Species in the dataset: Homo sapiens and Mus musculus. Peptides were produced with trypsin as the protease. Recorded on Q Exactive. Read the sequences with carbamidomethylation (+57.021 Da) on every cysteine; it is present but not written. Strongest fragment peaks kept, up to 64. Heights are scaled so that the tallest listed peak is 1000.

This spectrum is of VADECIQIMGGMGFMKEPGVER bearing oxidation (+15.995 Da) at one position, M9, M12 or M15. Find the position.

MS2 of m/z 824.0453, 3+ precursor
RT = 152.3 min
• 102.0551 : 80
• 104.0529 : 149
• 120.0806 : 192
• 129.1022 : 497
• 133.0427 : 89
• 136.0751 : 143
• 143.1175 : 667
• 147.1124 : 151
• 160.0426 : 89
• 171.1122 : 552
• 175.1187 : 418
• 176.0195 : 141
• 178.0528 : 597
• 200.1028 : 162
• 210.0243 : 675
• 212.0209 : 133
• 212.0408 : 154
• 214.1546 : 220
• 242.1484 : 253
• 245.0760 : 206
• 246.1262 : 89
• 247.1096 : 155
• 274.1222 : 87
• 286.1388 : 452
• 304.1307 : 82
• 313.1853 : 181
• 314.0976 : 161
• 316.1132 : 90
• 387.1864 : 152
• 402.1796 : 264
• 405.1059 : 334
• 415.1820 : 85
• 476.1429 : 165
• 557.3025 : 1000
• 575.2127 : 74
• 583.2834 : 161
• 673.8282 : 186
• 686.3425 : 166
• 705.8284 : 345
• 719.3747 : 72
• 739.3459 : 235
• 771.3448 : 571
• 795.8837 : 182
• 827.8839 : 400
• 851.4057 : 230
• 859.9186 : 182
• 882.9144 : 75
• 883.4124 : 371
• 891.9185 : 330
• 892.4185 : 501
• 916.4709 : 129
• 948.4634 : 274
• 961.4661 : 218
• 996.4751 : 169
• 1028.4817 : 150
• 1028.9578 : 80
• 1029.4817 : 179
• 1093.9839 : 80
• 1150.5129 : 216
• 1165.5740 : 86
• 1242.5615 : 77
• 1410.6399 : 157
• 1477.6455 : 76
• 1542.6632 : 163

The ion evidence from y10²⁺ at 583.2834, y8 at 961.4661 and y10 at 1165.5740 matches a modified M15 and not a modification on M12. The modification must be on M15, not on M9, to fit y10²⁺ at 583.2834, y13²⁺ at 705.8284 and y8 at 961.4661. The modification is located at M15, i.e. VADECIQIMGGMGFM[Oxidation]KEPGVER.

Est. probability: 99%
Peak assignments:
- y5, 557.3025
- a2, 143.1175
- y14²⁺, 771.3448
- b2, 171.1122
- y16²⁺ 13C, 892.4185
- b3, 286.1388
- y1, 175.1187
- y15²⁺, 827.8839
- y16-NH3²⁺, 883.4124
- y13²⁺, 705.8284
- internal-DEC, 405.1059
- y16²⁺, 891.9185
- y17²⁺, 948.4634
- internal-CIQ, 402.1796
- internal-IQ, 242.1484
- y14-CH4SO²⁺, 739.3459
- internal-IQ-CO, 214.1546
- y8, 961.4661
- y20²⁺, 1150.5129
- internal-DE, 245.0760
- imm. F, 120.0806
- y13-CH4SO²⁺, 673.8282
- y16-CH4SO²⁺, 859.9186
- y18-CH4SO²⁺, 996.4751
- y6, 686.3425
- internal-ADEC, 476.1429
- y10²⁺, 583.2834
- y13, 1410.6399
- a4, 387.1864
- y18²⁺, 1028.4817
- imm. M, 104.0529
- internal-ADE, 316.1132
- imm. C(cam), 133.0427
- internal-CI-CO, 246.1262
- internal-CI, 274.1222
- y10, 1165.5740
- b4, 415.1820
- imm. E, 102.0551
- y16-H2O²⁺, 882.9144
- b5, 575.2127